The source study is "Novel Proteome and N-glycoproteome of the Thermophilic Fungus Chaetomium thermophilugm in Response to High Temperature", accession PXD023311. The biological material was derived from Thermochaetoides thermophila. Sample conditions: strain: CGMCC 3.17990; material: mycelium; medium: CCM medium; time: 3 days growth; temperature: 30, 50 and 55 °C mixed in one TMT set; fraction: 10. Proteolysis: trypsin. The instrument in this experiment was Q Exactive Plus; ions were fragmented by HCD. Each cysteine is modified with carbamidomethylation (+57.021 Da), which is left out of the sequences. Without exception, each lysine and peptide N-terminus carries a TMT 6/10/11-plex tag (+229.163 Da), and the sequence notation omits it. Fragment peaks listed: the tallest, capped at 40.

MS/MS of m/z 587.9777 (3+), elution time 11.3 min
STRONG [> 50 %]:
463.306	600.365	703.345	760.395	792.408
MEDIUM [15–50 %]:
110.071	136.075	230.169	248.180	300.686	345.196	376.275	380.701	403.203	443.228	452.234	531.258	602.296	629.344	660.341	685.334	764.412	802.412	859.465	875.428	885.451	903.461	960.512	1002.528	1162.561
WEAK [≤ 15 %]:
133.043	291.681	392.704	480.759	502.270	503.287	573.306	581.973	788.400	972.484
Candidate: N(+0.98)ADATVTVCHSK (prob. 0.99)
PTMs: deamidation on N1
Formula: C68[13C]8H126N18[15N]2O25S
Calculated monoisotopic mass: 1760.9133 Da
Explained intensity: 71%
Cleavages seen: 10 of 11
From protein: C-1-tetrahydrofolate synthase, cytoplasmic (CTHT_0045900, G0S9H4)
Species: Chaetomium thermophilum
Neutral mass: 1760.911 Da
Residues whose order the peaks leave open: A2-D3
Fragment matches:
mz,ion
376.275,y1 +K
463.306,y2 +S
600.365,y3 +H
300.686,y3++
760.395,y4 +C
380.701,y4++
859.465,y5 +V
960.512,y6 +T
480.759,y6++
345.196,b1 +N(+0.98)
531.258,b3 +AD
602.296,b4 +A
703.345,b5 +T
802.412,b6 +V
903.461,b7 +T
1002.528,b8 +V
1162.561,b9 +C
291.681,y3-H2O++
685.334,b5-H2O
885.451,b7-H2O
581.973,parent-H2O+++
110.071,immonium H
133.043,immonium C(cam)
230.169,whole tag